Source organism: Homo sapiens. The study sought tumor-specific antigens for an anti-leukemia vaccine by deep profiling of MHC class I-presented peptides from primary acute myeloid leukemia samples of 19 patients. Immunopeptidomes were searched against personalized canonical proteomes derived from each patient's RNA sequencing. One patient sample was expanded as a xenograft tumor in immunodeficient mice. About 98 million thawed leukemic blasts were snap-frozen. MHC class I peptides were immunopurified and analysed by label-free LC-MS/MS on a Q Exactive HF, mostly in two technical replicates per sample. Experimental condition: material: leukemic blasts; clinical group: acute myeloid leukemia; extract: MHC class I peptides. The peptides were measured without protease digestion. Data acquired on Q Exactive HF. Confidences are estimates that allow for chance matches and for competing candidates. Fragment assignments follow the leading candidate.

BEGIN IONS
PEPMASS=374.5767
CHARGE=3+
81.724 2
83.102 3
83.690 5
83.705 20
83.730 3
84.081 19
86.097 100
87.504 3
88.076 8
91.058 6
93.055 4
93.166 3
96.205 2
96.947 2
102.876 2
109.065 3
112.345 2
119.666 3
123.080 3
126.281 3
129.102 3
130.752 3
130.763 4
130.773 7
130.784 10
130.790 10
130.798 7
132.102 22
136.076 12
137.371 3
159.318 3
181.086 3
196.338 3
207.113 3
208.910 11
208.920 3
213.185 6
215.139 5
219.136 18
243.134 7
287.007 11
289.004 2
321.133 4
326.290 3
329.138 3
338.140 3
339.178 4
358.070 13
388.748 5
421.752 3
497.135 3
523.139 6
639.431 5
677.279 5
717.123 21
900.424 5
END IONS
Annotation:
m/z 132.10: y1
m/z 639.43: b5
m/z 388.75: b6²⁺
m/z 84.08: Imm-K-NH3
m/z 86.10: Imm-L/I
Ranking:
1. KQRILHTLL | 90%
Modified residues: none | Monoisotopic mass: 1120.7081 Da | Precursor error: +0.2 ppm | Bond coverage: 3 of 8 | Measured neutral mass: 1120.708 Da